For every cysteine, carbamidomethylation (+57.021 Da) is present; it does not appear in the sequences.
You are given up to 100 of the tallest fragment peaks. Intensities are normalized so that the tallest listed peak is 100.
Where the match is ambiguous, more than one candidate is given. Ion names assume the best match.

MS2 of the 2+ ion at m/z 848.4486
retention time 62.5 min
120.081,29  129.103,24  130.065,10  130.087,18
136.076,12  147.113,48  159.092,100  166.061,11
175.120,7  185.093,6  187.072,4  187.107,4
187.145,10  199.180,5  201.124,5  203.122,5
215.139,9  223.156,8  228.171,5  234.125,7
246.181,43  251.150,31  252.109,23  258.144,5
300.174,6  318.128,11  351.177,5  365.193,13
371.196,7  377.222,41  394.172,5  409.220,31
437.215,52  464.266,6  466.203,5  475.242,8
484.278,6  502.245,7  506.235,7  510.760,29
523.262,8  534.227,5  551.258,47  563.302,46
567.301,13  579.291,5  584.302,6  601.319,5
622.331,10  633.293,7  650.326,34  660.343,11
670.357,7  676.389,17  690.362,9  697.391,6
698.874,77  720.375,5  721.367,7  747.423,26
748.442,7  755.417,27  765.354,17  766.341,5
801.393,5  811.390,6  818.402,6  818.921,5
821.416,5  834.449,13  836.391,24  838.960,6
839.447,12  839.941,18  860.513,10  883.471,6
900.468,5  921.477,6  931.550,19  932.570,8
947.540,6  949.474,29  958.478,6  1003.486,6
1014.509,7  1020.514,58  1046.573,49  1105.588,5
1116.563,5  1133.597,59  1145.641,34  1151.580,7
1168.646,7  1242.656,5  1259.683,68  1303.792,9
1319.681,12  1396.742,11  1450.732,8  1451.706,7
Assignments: 159.092: imm(W) | 698.874: y12^2 | 1259.683: y11 | 1133.597: b11 | 1020.514: b10 | 437.215: b4 | 1046.573: y9 | 147.113: y1 | 551.258: b5 | 563.302: y4 | 246.181: y2 | 377.222: y3 | 650.326: b6 | 1145.641: y10 | 409.220: a4 | 251.150: int(IH) | 510.760: b10^2 | 949.474: b9 | 755.417: y13^2 | 747.423: y6 | 129.103: y1-H2O | 836.391: b8 | 252.109: int(HN) | 931.550: y8 | 839.941: precursor-NH3^2 | 130.087: y1-NH3 | 765.354: b7 | 676.389: y5 | 567.301: b11^2 | 365.193: int(IHN) | 1319.681: b12 | 839.447: precursor-H2O^2 | 660.343: b12^2 | 318.128: int(WM) | 1396.742: y12 | 622.331: a6 | 860.513: y7 | 690.362: y12-NH3^2 | 475.242: b9^2 | 223.156: int(IH-CO) | 523.262: a5 | 502.245: b10-NH3^2 | 371.196: int(DAIA) | 1003.486: b10-NH3 | 300.174: int(LW) | 464.266: int(IHNV) | 921.477: a9 | 351.177: int(HNV) | 534.227: b5-NH3 | 466.203: int(HNVD) | 1116.563: b11-NH3 | 228.171: y2-H2O | 1242.656: y11-NH3 | 1105.588: a11 | 187.072: b2
Candidate: ADIHNVDAIALWMVK
Certainty: very high, 99%
Modified residues: none | Calculated monoisotopic mass: 1694.8814 Da | Precursor mass error: +0.7 ppm | Bonds covered: 13 of 14 | Taxon: Photorhabdus laumondii | Observed mass: 1694.883 Da | Order taken from the database: A1-D2

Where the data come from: Origin (species): Photorhabdus laumondii. Proteolysis: trypsin. Measurements were performed with Q Exactive as the instrument.